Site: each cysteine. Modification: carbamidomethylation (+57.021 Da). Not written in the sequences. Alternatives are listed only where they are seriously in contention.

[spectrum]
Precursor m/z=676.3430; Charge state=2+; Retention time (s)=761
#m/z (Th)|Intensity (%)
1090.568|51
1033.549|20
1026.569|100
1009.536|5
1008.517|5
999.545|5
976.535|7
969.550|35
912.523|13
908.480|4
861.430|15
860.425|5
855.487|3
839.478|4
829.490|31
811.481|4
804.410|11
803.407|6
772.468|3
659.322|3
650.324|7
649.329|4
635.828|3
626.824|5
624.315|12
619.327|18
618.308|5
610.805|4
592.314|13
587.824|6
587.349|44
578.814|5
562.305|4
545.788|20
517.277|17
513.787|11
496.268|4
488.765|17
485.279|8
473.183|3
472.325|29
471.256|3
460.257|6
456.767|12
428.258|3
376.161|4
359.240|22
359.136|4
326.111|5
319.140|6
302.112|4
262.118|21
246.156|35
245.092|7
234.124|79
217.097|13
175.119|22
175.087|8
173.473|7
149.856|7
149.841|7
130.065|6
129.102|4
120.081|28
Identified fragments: 175.119 is y1 | 246.156 is y2 | 359.240 is y3 | 472.325 is y4 | 587.349 is y5 | 829.490 is y6 | 488.765 is y7²⁺ | 1033.549 is y8 | 517.277 is y8²⁺ | 1090.568 is y9 | 545.788 is y9²⁺ | 619.327 is y10²⁺ | 262.118 is b2 | 319.140 is b3 | 376.161 is b4 | 811.481 is y6-H2O | 912.523 is y7-CH4SO | 456.767 is y7-CH4SO²⁺ | 969.550 is y8-CH4SO | 485.279 is y8-CH4SO²⁺ | 1026.569 is y9-CH4SO | 513.787 is y9-CH4SO²⁺ | 610.805 is y10-NH3²⁺ | 245.092 is b2-NH3 | 302.112 is b3-NH3 | 359.136 is b4-NH3 | 234.124 is a2 | 471.256 is K[GG]DL internal | 120.081 is imm F
Candidate peptides:
* NFGGM[Oxidation]K[GG]DLIAR - 0.99
PTMs: oxidation on M5 and a diglycine remnant of ubiquitin on K6 | Theoretical neutral mass: 1350.6714 Da | Intensity explained: 76% | Backbone bonds with an ion: 10 of 10 | From protein: Cytochrome P450 2F2 (Cyp2f2, P33267) | Protein's organism: Mus musculus | Order taken from the database: none

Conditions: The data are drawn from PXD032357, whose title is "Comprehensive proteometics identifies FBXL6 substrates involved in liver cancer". The sample was taken from Mus musculus. Experimental condition: material: liver tissue; health: hepatocellular carcinoma. The peptides come from proteins digested with trypsin. Tandem mass spectra were obtained on Orbitrap Fusion by means of HCD fragmentation.